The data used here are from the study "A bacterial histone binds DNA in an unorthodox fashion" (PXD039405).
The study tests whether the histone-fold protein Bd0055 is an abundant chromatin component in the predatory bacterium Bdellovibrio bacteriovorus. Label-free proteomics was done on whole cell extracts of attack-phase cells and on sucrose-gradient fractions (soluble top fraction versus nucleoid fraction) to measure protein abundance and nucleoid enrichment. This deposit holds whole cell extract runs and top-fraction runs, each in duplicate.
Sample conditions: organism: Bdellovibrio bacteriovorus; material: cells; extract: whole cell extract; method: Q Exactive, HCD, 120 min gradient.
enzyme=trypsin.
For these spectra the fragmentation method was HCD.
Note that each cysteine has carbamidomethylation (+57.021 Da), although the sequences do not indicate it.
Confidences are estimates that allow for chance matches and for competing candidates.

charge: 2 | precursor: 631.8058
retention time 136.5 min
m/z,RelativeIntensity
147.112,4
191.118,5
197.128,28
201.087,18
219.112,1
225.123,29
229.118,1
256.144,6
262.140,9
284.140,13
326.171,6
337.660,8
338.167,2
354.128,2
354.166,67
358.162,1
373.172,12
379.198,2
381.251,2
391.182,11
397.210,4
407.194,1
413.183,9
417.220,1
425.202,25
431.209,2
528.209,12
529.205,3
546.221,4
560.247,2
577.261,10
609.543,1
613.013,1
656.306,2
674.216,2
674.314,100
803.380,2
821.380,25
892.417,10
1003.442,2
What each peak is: 147.112 y(1), 191.118 internal AF-CO, 201.087 internal EA, 219.112 internal AF, 225.123 b(2)-NH3, 256.144 internal PW-CO, 262.140 y(2), 284.140 internal PW, 337.660 y(5) 2+, 354.166 b(3)-NH3, 373.172 y(3)-H2O, 391.182 y(3), 413.183 internal PWE, 425.202 b(4)-NH3, 431.209 internal FPW, 528.209 internal PWED, 560.247 internal FPWE, 577.261 y(4), 656.306 y(5)-H2O, 674.314 y(5), 803.380 y(6)-H2O, 821.380 y(6), 892.417 y(7), 1003.442 y(8)-H2O
Best candidate: QIEAFPWEDK
Confidence: 99%
Chemical formula: C59H83N13O18; Theoretical neutral mass: 1261.5979 Da; Precursor error: -0.7 ppm; Matched intensity: 86%; Cleavages seen: 7 of 9; Source protein: Iron-containing redox enzyme family protein (B9G79_06940, A0A1Z3N7A0); Taxon: Bdellovibrio bacteriovorus; Neutral mass: 1261.597 Da